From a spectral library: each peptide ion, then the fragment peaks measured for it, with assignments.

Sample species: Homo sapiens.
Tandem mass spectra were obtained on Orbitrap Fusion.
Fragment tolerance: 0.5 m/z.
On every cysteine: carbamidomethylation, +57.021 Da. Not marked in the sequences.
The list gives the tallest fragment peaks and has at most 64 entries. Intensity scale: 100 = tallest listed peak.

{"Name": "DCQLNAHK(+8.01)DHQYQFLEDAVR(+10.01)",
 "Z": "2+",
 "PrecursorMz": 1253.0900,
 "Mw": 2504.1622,
 "mzs": [1245.30, 1244.45, 1195.90, 1415.70, 355.25, 1416.65, 1235.74, 1531.70, 185.13, 1236.61, 1150.54, 1530.67, 1090.49, 902.77, 1135.93, 1091.47, 1136.61, 975.42, 1196.58, 1666.78, 938.29, 925.55, 1532.71, 995.76, 1278.66, 470.23, 1667.84, 1151.60, 1804.87, 1417.65, 1127.15, 1148.52, 987.51, 702.33, 1187.67, 976.54, 404.15, 1051.78, 1227.62, 1355.68, 994.89, 1152.66, 839.31, 1279.60, 1186.88, 859.45, 1228.54, 1288.62, 1072.55, 1138.53, 818.86, 1246.41, 1149.61, 811.40, 1021.25, 977.63, 356.25, 1803.85, 712.43, 1185.72, 1214.67, 1351.63, 1261.66, 1218.63],
 "intensities": [100, 78, 55, 54, 53, 49, 33, 32, 32, 32, 31, 30, 30, 27, 27, 25, 23, 22, 22, 22, 21, 20, 20, 19, 19, 19, 18, 18, 17, 16, 16, 15, 15, 15, 15, 15, 15, 14, 14, 14, 14, 13, 13, 13, 13, 12, 12, 12, 11, 11, 10, 10, 10, 10, 10, 9, 9, 9, 9, 9, 9, 9, 9, 9],
 "label": ["", "prec-H2O++", "y19++", "y11", "y3", "y11 13C", "", "y12 13C", "y1", "", "y9", "y12", "b9", "", "", "b9 13C", "", "b8", "", "y13", "", "", "", "", "y10", "y4", "y13 13C", "y9 13C", "", "", "", "", "y8", "b6", "", "b8 13C", "b3", "y17++", "b10", "b11", "y16++", "", "b7", "y10 13C", "", "y7", "b10 13C", "", "b9-H2O", "", "", "", "", "a7", "", "", "y3 13C", "y14", "y6", "", "", "", "y10-NH3", ""]}
Probability correct: 99%

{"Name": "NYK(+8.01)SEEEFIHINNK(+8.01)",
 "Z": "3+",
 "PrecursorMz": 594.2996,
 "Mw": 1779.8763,
 "mzs": [746.01, 250.07, 217.06, 633.35, 873.36, 496.22, 383.20, 317.34, 251.06, 664.21, 233.15, 181.12, 189.06, 802.37, 185.11, 972.40, 155.13, 801.44, 269.12, 724.45, 687.27, 872.38, 219.15, 752.17, 684.40, 234.11, 201.12, 411.20, 346.12, 300.10, 397.24, 171.05, 893.49, 223.16, 888.31, 278.12, 147.08, 366.18, 563.29, 480.21, 752.99, 479.31, 316.16, 199.10, 252.10, 497.33, 676.41, 664.96, 616.38, 740.29, 381.23, 640.54, 634.35, 398.14, 871.33, 759.27, 743.50, 292.07, 747.40, 611.36, 228.13, 504.91, 247.17, 400.18],
 "intensities": [100, 69, 55, 53, 44, 43, 41, 41, 37, 33, 28, 27, 27, 23, 23, 23, 22, 20, 19, 19, 19, 19, 18, 17, 17, 16, 16, 15, 15, 15, 15, 15, 14, 14, 14, 13, 13, 13, 13, 13, 13, 13, 13, 13, 13, 13, 13, 12, 12, 12, 12, 11, 11, 11, 11, 11, 11, 11, 11, 11, 11, 11, 11, 11],
 "label": ["", "a2", "", "y5", "", "y4", "y3", "y5++", "", "", "", "", "", "", "", "", "y1", "", "y2", "", "", "", "", "", "y11++", "", "", "", "", "", "", "", "y7", "", "b7", "b2", "", "y3-NH3", "", "", "", "", "", "", "", "y4 13C", "", "", "", "", "", "", "y5 13C", "", "", "b6", "", "", "", "", "", "", "", ""]}
Probability correct: 99%

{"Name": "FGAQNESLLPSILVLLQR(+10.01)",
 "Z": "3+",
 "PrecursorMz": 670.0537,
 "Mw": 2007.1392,
 "mzs": [1048.65, 638.40, 751.52, 1049.64, 539.32, 185.09, 951.58, 426.21, 639.39, 752.47, 864.58, 166.99, 960.43, 313.12, 280.09, 952.57, 298.17, 961.43, 847.39, 1050.66, 830.35, 829.33, 525.01, 540.23, 1030.61, 411.25, 848.33, 157.06, 865.54, 716.29, 962.44, 813.32, 201.13, 427.21, 943.42, 647.22, 734.33, 1126.50, 717.25, 944.39, 812.32, 295.18, 408.19, 1031.59, 1047.77, 630.28, 831.32, 1127.48, 500.10, 372.15, 753.41, 159.01, 683.31, 623.34, 501.16, 510.27, 750.51, 213.07, 699.34, 620.46, 227.13, 383.23, 404.17, 314.15],
 "intensities": [100, 78, 68, 63, 55, 46, 41, 36, 27, 26, 25, 24, 22, 21, 21, 19, 19, 18, 18, 16, 15, 15, 15, 14, 14, 13, 13, 12, 11, 10, 10, 10, 10, 10, 10, 9, 9, 9, 9, 8, 8, 8, 8, 8, 8, 8, 8, 7, 7, 7, 7, 7, 7, 7, 6, 6, 6, 6, 6, 6, 6, 6, 6, 6],
 "label": ["y9", "y5", "y6", "y9 13C", "y4", "y1", "y8", "y3", "y5 13C", "y6 13C", "y7", "y1-H2O", "b9", "y2", "", "y8 13C", "", "", "b8", "", "b8-NH3", "b8-H2O", "y9++", "y4 13C", "y9-H2O", "", "", "y2++", "y7 13C", "b7-H2O", "", "", "", "y3 13C", "b9-NH3", "b6", "b7", "b11-H2O", "", "", "", "y2-H2O", "y3-H2O", "", "", "b6-NH3", "b8-NH3 13C", "", "b5-H2O", "", "", "", "", "", "", "", "", "", "", "", "", "", "b4", ""]}
Probability correct: 99%

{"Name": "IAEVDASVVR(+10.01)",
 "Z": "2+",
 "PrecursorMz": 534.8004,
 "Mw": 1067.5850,
 "mzs": [185.07, 136.09, 656.34, 884.43, 955.43, 832.34, 755.35, 541.33, 252.18, 157.08, 789.45, 790.40, 171.09, 704.38, 143.08, 110.10, 885.42, 956.45, 137.10, 201.10, 470.27, 141.07, 250.08, 314.10, 591.29, 677.32, 817.44, 768.25, 494.21, 155.09, 233.09, 657.29, 833.34, 898.44, 756.33, 513.27, 175.08, 463.24, 278.14, 242.06, 678.30, 576.34, 564.24, 173.07, 542.32, 397.16, 296.23, 183.17, 767.32, 120.09, 791.32, 827.41, 954.42, 414.16, 187.04, 735.33, 705.36, 672.18, 286.13, 899.39, 592.25, 234.12, 159.00, 129.12],
 "intensities": [100, 100, 91, 84, 77, 74, 72, 71, 65, 65, 54, 51, 47, 45, 44, 43, 40, 39, 36, 35, 34, 34, 33, 32, 32, 32, 30, 30, 29, 28, 27, 27, 27, 27, 26, 25, 25, 23, 21, 20, 20, 19, 19, 19, 19, 19, 19, 18, 18, 18, 18, 17, 17, 17, 16, 15, 15, 15, 15, 15, 15, 15, 15, 14],
 "label": ["y1 or b2", "", "y6", "y8", "y9", "", "y7", "y5", "", "a2", "", "", "", "", "", "", "y8 13C", "y9 13C", "", "", "y4", "", "", "b3", "", "", "", "", "", "", "", "y6 13C", "", "", "y7 13C", "", "", "", "", "", "", "", "", "", "y5 13C", "", "", "", "b8-H2O", "", "", "", "", "", "", "", "", "", "a3", "", "", "", "", ""]}
Probability correct: 99%